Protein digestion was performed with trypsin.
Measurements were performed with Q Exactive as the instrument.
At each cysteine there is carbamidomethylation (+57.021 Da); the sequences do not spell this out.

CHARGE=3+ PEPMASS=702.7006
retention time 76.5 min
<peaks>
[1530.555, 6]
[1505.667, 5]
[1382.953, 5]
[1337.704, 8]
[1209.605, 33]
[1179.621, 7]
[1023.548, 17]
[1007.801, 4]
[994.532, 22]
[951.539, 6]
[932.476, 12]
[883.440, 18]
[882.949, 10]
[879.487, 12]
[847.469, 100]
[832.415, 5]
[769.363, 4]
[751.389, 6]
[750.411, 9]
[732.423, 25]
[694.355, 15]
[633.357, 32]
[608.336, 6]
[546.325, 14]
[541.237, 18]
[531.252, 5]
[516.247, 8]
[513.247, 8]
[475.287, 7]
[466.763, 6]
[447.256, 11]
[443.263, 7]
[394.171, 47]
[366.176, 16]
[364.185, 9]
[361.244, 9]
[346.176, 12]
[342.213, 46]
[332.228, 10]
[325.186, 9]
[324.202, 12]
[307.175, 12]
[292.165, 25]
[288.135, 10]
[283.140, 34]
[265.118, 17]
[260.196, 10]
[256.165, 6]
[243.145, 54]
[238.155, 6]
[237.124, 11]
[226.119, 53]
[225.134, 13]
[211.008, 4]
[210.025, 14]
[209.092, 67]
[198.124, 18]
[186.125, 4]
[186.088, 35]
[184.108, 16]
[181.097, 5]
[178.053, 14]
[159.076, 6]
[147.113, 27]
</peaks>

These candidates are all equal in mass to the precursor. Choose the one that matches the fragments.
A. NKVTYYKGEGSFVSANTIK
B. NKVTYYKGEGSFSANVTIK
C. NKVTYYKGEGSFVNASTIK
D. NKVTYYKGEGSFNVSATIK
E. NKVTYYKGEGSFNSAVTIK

Choice A (NKVTYYKGEGSFVSANTIK). b and y ions that find a matching peak: 17 for A, 14 for B, 15 for C, 14 for D and 14 for E.

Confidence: very high
Assigned peaks:
  147.113 y1
  225.134 b2-H2O
  226.119 b2-NH3
  243.145 b2
  260.196 y2
  324.202 b3-H2O
  325.186 b3-NH3
  342.213 b3
  346.176 internal VTY-H2O
  361.244 y3
  364.185 internal VTY
  443.263 b4
  475.287 y4
  546.325 y5
  633.357 y6
  732.423 y7
  832.415 y15++
  879.487 y8
  882.949 y16++
  932.476 y17++
  1023.548 y10
  1209.605 y12
  1337.704 y13